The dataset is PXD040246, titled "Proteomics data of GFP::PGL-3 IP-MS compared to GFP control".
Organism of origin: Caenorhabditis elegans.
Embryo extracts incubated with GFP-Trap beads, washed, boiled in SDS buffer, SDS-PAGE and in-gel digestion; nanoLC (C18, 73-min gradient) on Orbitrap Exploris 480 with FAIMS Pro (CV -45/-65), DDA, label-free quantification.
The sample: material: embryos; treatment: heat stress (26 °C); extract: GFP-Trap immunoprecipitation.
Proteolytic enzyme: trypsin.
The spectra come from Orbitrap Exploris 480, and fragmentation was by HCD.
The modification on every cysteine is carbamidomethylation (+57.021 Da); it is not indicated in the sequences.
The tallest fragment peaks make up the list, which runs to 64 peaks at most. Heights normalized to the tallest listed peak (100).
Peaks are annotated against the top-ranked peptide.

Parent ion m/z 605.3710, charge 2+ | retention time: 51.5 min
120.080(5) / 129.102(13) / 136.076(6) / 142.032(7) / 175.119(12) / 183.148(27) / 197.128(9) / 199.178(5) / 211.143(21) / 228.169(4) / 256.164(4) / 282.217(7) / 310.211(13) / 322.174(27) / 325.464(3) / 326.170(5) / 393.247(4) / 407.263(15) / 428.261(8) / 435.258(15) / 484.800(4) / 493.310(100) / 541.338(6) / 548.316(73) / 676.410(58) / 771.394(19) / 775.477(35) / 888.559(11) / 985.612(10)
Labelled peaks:
ion	m/z
Imm-Y	136.076
y1+	175.119
IP-CO internal	183.148
a2+	197.128
IP internal	211.143
VK internal	228.169
PLV internal	310.211
b3+	322.174
a4+	407.263
b4+	435.258
y8-NH3++	484.800
y8++	493.310
y9-NH3++	541.338
y4+	548.316
y5+	676.410
y6+	775.477
y7+	888.559
y8+	985.612
Suggested sequence: [Gln->pyro-Glu]-QIPLVKPYLR (confident)
Mods: cyclisation to pyroglutamate on the N-terminus | Chemical formula: C59H96N14O13 | Monoisotopic mass: 1208.7281 Da | Precursor mass error: -0.6 ppm | Intensity explained: 85% | Bonds covered: 6 of 9 | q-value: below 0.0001 | From protein: Probable clathrin heavy chain 1 (chc-1, P34574) | Measured neutral mass: 1208.727 Da | Order taken from the database: Q1-I2, P7-L9